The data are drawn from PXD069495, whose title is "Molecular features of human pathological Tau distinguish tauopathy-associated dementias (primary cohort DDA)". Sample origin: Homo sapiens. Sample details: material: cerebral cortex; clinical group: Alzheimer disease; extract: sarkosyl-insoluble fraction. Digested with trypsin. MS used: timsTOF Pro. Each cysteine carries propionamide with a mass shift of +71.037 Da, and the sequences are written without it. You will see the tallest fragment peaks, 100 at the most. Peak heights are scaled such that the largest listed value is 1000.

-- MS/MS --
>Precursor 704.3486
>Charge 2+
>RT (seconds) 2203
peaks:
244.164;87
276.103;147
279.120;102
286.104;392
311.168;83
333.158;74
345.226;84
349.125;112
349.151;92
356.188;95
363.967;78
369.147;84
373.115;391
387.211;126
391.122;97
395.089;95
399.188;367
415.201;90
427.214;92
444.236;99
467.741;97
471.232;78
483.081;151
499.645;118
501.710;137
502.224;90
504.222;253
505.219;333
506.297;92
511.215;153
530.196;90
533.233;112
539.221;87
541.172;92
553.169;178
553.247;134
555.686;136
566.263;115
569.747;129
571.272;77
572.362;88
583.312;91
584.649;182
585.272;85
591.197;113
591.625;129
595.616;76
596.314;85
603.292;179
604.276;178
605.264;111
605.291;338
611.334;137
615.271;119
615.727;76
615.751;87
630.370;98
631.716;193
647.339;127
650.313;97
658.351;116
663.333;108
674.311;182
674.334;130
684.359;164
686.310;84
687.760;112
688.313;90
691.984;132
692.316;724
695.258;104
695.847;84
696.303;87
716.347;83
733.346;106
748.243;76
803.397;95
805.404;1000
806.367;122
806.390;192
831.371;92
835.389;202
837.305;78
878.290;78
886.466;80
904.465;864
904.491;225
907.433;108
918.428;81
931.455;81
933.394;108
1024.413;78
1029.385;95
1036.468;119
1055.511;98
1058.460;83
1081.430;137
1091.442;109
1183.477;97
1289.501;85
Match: DTCIVISGESGAGK [high, 90%]
Modifications: only the fixed ones | Calculated mass: 1406.6711 Da | Precursor mass error: +8.2 ppm | Matched intensity: 30% | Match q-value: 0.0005 | Order not fixed by the main ion series: D1-T2, G8-K14
Labelled peaks: b3-H2O at 373.115, b3 at 391.122, b4 at 504.222, b5-H2O at 585.272, y12++ at 596.314, b5 at 603.292, y7 at 605.291, y8-H2O at 674.311, y8 at 692.316, b7 at 803.397, y9 at 805.404, y10-H2O at 886.466, y10 at 904.465